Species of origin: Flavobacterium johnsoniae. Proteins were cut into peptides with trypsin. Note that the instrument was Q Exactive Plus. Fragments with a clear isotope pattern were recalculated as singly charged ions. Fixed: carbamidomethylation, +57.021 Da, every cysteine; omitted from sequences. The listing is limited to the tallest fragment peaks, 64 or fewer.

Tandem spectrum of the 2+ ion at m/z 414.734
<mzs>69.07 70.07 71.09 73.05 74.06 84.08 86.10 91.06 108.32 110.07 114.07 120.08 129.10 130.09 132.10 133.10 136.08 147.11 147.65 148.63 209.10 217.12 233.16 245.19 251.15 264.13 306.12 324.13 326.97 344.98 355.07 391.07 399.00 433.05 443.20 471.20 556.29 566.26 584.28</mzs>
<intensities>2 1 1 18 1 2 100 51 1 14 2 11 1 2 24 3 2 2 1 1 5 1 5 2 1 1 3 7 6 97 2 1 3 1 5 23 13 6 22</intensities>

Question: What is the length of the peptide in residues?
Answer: A total of 7 residues.

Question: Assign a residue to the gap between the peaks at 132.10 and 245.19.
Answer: Taking the difference yields 113.09, in agreement with leucine or isoleucine (L/I), residue mass 113.08.

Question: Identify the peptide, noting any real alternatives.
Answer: HADFLIL
Confidence in the match: 95%

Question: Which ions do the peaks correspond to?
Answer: 86.10 -> Imm-L/I; 132.10 -> y1; 471.20 -> b4; 584.28 -> b5; 110.07 -> Imm-H; 556.29 -> a5; 120.08 -> Imm-F; 324.13 -> b3; 209.10 -> b2; 443.20 -> a4; 306.12 -> b3-H2O; 245.19 -> y2

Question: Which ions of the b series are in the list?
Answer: b2, b3, b4 and b5.

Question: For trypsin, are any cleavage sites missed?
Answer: Missed sites: 0.